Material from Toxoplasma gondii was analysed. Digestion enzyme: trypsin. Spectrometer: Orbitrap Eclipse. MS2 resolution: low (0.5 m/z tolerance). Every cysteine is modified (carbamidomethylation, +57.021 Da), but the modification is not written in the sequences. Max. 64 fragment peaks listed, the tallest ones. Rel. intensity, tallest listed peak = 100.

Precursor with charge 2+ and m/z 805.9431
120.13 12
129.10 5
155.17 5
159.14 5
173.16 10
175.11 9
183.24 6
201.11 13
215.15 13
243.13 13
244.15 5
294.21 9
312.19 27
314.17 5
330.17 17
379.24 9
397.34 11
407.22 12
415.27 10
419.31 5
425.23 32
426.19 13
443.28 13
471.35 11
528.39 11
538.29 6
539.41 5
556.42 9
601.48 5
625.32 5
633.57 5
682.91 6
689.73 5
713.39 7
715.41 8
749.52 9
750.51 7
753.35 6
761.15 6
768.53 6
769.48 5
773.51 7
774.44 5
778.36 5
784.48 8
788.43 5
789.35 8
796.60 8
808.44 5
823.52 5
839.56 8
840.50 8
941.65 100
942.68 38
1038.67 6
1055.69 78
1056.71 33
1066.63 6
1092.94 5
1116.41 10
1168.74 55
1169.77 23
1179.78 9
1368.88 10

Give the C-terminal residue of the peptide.
Arginine [R].

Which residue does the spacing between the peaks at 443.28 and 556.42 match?
The step is 113.14; leucine or isoleucine (L/I) has residue mass 113.08 and matches it.

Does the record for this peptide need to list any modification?
The answer is no.

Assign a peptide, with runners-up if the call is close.
ELSIINPENLELAR, probability 99%

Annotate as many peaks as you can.
175.11 y1, 601.48 y5, 715.41 y6, 941.65 y8, 1055.69 y9, 1168.74 y10, 1368.88 y12, 243.13 b2, 330.17 b3, 443.28 b4, 556.42 b5, 1038.67 y9-NH3, 312.19 b3-H2O, 425.23 b4-H2O, 538.29 b5-H2O, 749.52 b7-H2O, 215.15 a2, 415.27 a4, 471.35 y4-NH3 or y8(2+), 528.39 a5 or y9(2+), 942.68 y8+i, 1056.71 y9+i, 1169.77 y10+i

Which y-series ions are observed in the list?
y1, y5, y6, y8, y9, y10 and y12.

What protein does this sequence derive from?
non-specific serine/threonine protein kinase (TGME49_235750, A0A125YXB2), residues 299 to 312.